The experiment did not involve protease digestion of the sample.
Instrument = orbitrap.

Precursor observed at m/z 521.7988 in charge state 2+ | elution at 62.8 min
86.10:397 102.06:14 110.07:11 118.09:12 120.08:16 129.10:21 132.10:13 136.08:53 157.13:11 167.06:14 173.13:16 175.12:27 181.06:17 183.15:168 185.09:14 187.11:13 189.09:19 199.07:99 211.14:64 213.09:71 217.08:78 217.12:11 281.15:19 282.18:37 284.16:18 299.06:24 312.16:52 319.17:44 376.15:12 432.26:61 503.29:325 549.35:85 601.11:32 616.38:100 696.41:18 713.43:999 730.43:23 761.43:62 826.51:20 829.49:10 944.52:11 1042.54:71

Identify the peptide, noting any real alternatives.
ESIPIALSGR (prob. 0.99)

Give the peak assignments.
175.12 (y1+ +R), 319.17 (y3+ +SG), 432.26 (y4+ +L), 503.29 (y5+ +A), 616.38 (y6+ +I), 713.43 (y7+ +P), 826.51 (y8+ +I), 217.08 (b2+ +ES), 696.41 (y7-NH3+), 199.07 (b2-H2O+), 312.16 (b3-H2O+), 102.06 (a1+), 189.09 (a2+), 183.15 (int(IP-CO)), 211.14 (int(IP)), 282.18 (int(PIA)), 86.10 (imm. L/I)

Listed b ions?
b2.

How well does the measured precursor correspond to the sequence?
Compared with the calculated m/z (521.7982), the error amounts to +1.1 ppm.

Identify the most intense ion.
The peak at m/z 713.43 is assigned to y7+, which represents the last 7 residues (PIALSGR), charge 1+.

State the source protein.
Probable ATP-dependent RNA helicase DDX6 (DDX6, P26196), residues 125 to 134.